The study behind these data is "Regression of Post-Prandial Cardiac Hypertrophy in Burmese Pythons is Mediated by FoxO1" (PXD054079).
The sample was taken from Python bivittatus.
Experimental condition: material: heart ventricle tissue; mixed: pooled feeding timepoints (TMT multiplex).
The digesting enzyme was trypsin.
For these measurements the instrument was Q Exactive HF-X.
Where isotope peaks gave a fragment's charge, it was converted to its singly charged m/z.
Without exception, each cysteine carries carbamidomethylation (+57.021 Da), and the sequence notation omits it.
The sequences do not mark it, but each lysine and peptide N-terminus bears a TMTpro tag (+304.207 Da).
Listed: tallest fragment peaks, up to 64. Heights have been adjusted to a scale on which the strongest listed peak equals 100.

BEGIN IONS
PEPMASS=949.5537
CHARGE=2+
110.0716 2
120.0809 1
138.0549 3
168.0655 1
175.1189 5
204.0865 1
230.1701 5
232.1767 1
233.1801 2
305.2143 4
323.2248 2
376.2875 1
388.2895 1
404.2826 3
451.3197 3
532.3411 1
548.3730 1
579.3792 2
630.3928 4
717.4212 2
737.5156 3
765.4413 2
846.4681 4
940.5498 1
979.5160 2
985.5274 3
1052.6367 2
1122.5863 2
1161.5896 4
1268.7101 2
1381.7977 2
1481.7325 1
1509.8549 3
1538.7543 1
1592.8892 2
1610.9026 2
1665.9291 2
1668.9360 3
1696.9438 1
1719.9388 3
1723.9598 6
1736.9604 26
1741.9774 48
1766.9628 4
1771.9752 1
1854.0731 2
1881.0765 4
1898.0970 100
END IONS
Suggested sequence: KWESELQTLR [strong, 90%]
PTMs: only the fixed ones; Molecular formula: C73[13C]14H142N18[15N]4O24; Precursor error: +0.5 ppm; Intensity explained: 48%; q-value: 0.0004; Order not shown by the fragments: W2-E3, S4-E5
Fragment annotation: 175.1189 (y1+) | 305.2143 (tag ion) | 630.3928 (y5+) | 737.5156 (b1+) | 846.4681 (y7+) | 940.5498 (precursor-H2O++) | 1052.6367 (b3+) | 1161.5896 (y9+) | 1268.7101 (b5+) | 1381.7977 (b6+) | 1509.8549 (b7+) | 1592.8892 (b8-H2O+) | 1610.9026 (b8+) | 1898.0970 (precursor+)